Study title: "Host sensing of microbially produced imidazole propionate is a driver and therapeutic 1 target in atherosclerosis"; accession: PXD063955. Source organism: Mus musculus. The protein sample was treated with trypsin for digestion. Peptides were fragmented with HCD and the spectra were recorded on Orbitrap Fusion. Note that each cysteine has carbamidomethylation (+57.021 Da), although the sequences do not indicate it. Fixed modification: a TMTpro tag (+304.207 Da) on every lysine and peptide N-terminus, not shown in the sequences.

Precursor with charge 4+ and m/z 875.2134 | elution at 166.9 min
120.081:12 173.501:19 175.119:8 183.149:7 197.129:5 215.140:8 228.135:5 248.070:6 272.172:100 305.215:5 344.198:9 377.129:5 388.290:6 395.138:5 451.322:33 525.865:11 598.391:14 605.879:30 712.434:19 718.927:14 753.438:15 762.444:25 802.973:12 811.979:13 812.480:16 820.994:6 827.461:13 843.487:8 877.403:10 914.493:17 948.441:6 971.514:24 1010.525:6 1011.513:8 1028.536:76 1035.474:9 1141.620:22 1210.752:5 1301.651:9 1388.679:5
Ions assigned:
175.119	y1
197.129	internal LT-H2O
215.140	internal LT
228.135	internal VQ
272.172	y2
305.215	cleaved tag
525.865	b4++
605.879	b5++
718.927	b7++
753.438	b8-H2O++
762.444	b8++
802.973	b9-H2O++
811.979	b9++
812.480	b9++ isotope
877.403	y9
948.441	y10
1035.474	y11
1210.752	b5
Proposed sequence: KLTVCPESVQPLSSQSLSASSSTGADPR (0.90)
Chemical formula: C135[13C]14H251N37[15N]4O52S; Matched intensity: 48%; Bond coverage: 10 of 27; Protein: Chondroitin sulfate proteoglycan 4 (Cspg4, Q8VHY0); Location: 1594-1621; Taxon: Mus musculus; Neutral mass: 3496.824 Da